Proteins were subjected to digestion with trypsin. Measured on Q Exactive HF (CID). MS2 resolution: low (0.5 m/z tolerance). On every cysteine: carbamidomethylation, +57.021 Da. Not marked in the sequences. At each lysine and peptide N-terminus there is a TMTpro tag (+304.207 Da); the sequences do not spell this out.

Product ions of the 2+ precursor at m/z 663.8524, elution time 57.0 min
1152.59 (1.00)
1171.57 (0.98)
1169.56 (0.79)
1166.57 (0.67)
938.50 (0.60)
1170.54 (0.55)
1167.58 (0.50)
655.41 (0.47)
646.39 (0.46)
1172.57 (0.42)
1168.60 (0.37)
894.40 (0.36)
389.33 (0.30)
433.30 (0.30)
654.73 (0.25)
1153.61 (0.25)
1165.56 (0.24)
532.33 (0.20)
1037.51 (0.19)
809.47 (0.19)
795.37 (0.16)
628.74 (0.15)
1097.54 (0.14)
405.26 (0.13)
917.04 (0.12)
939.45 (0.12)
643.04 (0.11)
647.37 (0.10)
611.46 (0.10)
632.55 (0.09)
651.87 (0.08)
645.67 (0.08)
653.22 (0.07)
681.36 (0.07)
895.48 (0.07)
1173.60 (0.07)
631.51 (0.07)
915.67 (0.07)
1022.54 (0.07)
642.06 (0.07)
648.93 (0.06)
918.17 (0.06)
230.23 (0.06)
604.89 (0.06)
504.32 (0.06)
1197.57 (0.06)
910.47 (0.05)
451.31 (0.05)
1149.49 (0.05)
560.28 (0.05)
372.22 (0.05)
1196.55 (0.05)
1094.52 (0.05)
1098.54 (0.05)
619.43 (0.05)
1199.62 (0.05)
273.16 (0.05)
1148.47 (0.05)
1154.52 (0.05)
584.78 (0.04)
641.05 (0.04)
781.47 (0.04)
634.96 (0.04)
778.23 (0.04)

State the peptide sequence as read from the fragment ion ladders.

Taking the precursor at m/z 663.8524 with its charge of 2+, we get a neutral mass of 1325.690 Da.

y ions, from the C-terminus, starting at water plus a proton (19.018):
y 389.33: +370.31 = residues left unassigned
y 681.36: +292.03 = maybe E + Y; order not shown
y 795.37: +114.01 = N
y 894.40: +99.03 = V
MH+ minus the last y ion: 432.30 = Q with the terminal +304.21

b series | from N-terminus | start H+ (1.007):
b1 433.30: +432.29 = Q with the terminal +304.21
b2 532.33: +99.03 = V
b3 646.39: +114.06 = N
b4 809.47: +163.08 = Y
b5 938.50: +129.03 = E
b6 1037.51: +99.01 = V
b7 1152.59: +115.08 = D
Spacing between the final b ion and MH+ minus water: 156.10 = R

The matched sequence, QVNYEVDR, has a theoretical mass of 1325.690 Da.

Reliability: near certain, 99%
Assigned peaks:
389.33  y3
681.36  y5
795.37  y6
894.40  y7
433.30  b1
532.33  b2
646.39  b3
809.47  b4
938.50  b5
1037.51  b6
1152.59  b7
273.16  y2-NH3
372.22  y3-NH3
405.26  a1
504.32  a2
781.47  a4
910.47  a5
654.73  p-H2O²⁺
647.37  b3 M+1
895.48  y7 M+1
939.45  b5 M+1
1153.61  b7 M+1